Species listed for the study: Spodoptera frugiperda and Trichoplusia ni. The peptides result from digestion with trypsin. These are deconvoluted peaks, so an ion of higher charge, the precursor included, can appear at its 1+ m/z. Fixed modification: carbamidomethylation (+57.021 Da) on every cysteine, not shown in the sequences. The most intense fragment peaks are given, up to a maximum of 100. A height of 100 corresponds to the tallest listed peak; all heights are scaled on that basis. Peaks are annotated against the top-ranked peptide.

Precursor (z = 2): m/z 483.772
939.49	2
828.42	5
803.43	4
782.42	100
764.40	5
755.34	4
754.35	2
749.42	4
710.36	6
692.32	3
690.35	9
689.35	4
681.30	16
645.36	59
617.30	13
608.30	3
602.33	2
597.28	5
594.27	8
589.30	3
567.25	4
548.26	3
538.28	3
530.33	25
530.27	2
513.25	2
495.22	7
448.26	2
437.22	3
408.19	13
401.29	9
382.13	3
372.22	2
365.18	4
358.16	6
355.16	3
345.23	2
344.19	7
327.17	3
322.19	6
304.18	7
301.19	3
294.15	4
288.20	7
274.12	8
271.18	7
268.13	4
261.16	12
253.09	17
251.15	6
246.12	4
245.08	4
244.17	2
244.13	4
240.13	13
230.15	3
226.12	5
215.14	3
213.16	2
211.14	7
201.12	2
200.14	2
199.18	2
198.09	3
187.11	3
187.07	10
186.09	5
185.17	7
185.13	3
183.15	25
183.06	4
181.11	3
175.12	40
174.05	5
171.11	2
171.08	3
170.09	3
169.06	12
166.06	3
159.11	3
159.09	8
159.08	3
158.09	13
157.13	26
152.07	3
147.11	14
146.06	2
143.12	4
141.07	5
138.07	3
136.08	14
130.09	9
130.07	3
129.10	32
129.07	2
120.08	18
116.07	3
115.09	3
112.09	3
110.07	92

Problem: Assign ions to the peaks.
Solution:
| m/z | ion |
|---|---|
| 110.07 | H immonium |
| 112.09 | R-NH3 immonium |
| 157.13 | a(2)+ |
| 158.09 | y(1)-NH3+ |
| 175.12 | y(1)+ |
| 185.13 | b(2)+ |
| 245.08 | internal DE |
| 251.15 | internal LH |
| 253.09 | internal HD |
| 271.18 | y(2)-NH3+ |
| 288.20 | y(2)+ |
| 304.18 | b(3)-H2O+ |
| 322.19 | b(3)+ |
| 358.16 | internal DEL |
| 382.13 | internal HDE |
| 401.29 | y(3)+ |
| 437.22 | b(4)+ |
| 448.26 | y(7)++ |
| 495.22 | internal LHDE |
| 530.33 | y(4)+ |
| 645.36 | y(5)+ |
| 764.40 | y(6)-H2O+ |
| 782.42 | y(6)+ |

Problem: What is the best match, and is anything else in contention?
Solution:
1) ALHDELIR	99%

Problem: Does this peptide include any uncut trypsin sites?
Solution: No site was missed.